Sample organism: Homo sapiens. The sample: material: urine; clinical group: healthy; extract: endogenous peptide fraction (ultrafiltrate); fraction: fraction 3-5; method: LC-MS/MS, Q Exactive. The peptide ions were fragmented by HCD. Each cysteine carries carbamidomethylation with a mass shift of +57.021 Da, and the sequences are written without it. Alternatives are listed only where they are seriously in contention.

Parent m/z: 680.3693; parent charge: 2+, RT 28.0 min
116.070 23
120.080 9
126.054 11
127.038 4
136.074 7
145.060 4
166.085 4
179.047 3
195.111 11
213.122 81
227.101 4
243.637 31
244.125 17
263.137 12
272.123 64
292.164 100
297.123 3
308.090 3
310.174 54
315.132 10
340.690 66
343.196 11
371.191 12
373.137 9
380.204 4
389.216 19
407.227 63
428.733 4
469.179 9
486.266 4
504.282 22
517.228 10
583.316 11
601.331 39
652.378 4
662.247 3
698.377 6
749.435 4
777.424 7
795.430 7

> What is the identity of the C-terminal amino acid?
The residue is proline (P).

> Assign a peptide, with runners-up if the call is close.
* EQPLPPPPPPPPP, 0.99

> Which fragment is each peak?
292.164,y3-H2O
213.122,y2
407.227,y4
310.174,y3
601.331,y6
116.070,y1
504.282,y5
389.216,y4-H2O
195.111,y2-H2O
583.316,int PPPPPP
795.430,y8
698.377,y7
486.266,int PPPPP

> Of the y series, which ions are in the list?
y1, y2, y3, y4, y5, y6, y7 and y8.

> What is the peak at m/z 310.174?
Assignment for m/z 310.174: y3, i.e. the last 3 residues (PPP), charge 1+.

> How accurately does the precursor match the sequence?
Theoretical m/z 680.3690; mass error +0.4 ppm.